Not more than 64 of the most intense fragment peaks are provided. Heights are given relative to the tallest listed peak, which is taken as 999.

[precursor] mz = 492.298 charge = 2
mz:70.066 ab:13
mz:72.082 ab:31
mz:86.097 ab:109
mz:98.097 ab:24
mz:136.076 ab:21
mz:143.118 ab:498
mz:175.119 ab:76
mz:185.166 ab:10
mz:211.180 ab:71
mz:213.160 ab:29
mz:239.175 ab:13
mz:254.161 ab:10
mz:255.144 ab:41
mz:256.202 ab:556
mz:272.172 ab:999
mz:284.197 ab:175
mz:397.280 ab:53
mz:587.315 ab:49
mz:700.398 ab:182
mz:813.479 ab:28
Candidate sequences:
- [Carbamidomethyl]-LIIVTDPR (very likely)
Calculated monoisotopic mass: 982.5811 Da; Share of listed intensity explained: 96%; Bond coverage: 5 of 7; Protein's organism: Verticillium dahliae
Annotation: 175.119 (y1), 272.172 (y2), 587.315 (y5), 700.398 (y6), 813.479 (y7), 284.197 (b2), 397.280 (b3), 254.161 (y2-18), 255.144 (y2-17), 143.118 (a1), 256.202 (a2), 185.166 (internal-IV-28), 213.160 (internal-IV), 70.066 (imm. P), 72.082 (imm. V), 86.097 (imm. L/I)

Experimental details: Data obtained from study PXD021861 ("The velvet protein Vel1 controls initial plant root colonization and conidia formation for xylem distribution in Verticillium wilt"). The sample was obtained from Verticillium dahliae JR2. Sample conditions: strain: JR2; material: mycelium; medium: potato dextrose medium; time: 72 h growth; extract: GFP-Trap affinity pull-down. The proteins had been digested by trypsin. Instrument: Q Exactive HF. Charge deconvolution was applied to those fragments whose charge was readable.